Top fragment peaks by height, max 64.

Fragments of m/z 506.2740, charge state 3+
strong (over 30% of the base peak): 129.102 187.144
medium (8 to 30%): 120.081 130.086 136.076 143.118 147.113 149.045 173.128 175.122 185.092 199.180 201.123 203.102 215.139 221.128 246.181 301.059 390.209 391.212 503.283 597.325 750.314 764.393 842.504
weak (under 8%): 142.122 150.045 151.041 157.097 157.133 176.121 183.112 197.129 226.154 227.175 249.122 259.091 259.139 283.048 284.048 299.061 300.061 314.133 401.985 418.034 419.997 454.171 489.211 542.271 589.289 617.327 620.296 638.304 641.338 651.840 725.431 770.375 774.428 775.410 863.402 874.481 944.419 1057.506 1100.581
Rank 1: TITTEEPKEEIKV
Conf.: 90%
Modified residues: none
Calculated mass: 1515.8032 Da
Intensity explained: 25%
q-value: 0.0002
Observed mass: 1515.800 Da
Order not shown by the fragments: T1-I2, P7-I11, K12-V13
Marked peaks: a2 (187.144), b2-H2O (197.129), b2 (215.139), y2 (246.181), internal PKEEI (597.325), y11++ (651.840), y7 (842.504), y9 (1100.581)

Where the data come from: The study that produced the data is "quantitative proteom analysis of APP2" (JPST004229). Sample: Arabidopsis thaliana. Digestion of the proteins employed trypsin. Run on Orbitrap Exploris 480, fragmented with HCD.